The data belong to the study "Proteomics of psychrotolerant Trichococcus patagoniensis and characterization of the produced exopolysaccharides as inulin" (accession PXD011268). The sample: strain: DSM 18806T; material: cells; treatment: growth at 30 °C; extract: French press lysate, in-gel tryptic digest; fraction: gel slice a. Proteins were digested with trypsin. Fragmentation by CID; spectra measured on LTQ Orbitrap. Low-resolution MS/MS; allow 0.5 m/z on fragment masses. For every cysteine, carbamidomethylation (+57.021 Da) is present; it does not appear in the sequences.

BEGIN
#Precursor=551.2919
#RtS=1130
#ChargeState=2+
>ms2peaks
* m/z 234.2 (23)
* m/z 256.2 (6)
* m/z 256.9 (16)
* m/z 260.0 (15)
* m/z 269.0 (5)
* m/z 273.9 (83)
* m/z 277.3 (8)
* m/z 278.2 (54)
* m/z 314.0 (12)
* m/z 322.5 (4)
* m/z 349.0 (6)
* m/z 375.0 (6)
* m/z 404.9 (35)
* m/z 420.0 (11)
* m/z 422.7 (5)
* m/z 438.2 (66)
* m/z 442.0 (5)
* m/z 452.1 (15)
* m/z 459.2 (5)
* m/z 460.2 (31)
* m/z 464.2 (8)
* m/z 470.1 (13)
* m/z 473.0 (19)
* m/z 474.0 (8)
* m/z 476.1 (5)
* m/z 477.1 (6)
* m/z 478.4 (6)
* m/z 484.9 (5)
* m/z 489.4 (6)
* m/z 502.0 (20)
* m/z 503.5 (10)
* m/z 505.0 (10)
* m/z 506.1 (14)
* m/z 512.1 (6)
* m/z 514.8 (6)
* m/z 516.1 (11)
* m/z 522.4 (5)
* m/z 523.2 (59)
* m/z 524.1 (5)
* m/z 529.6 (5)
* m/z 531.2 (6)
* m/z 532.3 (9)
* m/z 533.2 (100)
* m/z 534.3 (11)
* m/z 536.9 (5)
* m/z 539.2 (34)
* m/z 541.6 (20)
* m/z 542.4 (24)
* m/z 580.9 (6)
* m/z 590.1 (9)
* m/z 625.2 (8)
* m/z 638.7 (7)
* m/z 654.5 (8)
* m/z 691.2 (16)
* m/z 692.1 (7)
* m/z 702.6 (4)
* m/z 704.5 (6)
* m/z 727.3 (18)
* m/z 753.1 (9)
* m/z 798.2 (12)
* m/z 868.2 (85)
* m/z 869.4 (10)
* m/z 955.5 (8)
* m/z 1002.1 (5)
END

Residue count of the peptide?
Residues: 10.

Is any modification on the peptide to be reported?
The answer is no.

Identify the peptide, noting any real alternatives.
VGFAHLQDSK (99%)

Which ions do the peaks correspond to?
234.2 -> y2, 349.0 -> y3, 375.0 -> b4, 459.2 -> y4-H2O, 477.1 -> y4, 512.1 -> b5, 542.4 -> precursor-H2O 2+, 590.1 -> y5, 625.2 -> b6, 727.3 -> y6, 753.1 -> b7, 798.2 -> y7, 868.2 -> b8, 955.5 -> b9